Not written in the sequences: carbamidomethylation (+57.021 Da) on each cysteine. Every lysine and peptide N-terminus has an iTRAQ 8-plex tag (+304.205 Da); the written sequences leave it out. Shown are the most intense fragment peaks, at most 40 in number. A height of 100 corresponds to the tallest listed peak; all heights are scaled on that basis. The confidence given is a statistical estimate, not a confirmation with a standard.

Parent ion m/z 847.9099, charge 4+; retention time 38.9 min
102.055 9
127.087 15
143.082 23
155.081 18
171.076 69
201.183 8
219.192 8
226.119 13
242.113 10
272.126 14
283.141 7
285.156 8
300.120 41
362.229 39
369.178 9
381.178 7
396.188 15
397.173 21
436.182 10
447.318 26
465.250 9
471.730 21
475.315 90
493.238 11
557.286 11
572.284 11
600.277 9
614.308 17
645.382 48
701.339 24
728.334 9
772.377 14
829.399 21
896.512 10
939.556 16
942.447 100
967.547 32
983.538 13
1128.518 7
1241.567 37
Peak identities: 942.447 y10; 475.315 b2; 171.076 internal P(ox)G; 645.382 b4; 300.120 internal P(ox)GE; 362.229 b1; 1241.567 y13; 967.547 b8; 447.318 a2; 701.339 y7; 143.082 internal P(ox)G-CO; 829.399 y9; 397.173 internal PP(ox)GE; 471.730 y10++; 155.081 internal GP; 614.308 y6; 939.556 a8; 127.087 internal GP-CO; 396.188 internal P(ox)GPQ; 772.377 y8; 226.119 internal PQ; 493.238 internal P(ox)GPPGA; 557.286 y5; 896.512 b7; 242.113 internal GAP(ox); 600.277 internal P(ox)GPQGF; 102.055 immonium E; 283.141 internal GPQ; 1128.518 y12
Proposed sequence: GLP(ox)GPPGAP(ox)GPQGFQGPP(ox)GEP(ox)GEP(ox)GASGPMGPR
Probability correct: 0.30
Next best: something else - 0.70
Neutral mass: 3387.610 Da

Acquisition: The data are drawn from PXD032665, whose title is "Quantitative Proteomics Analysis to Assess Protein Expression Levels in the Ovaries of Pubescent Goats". Species sampled: Capra hircus. Experimental condition: strain: Anhui white goat; material: ovary; itraq mix: prepubertal and pubertal ovaries. Peptides were generated by digestion with trypsin. The instrument in this experiment was Q Exactive HF.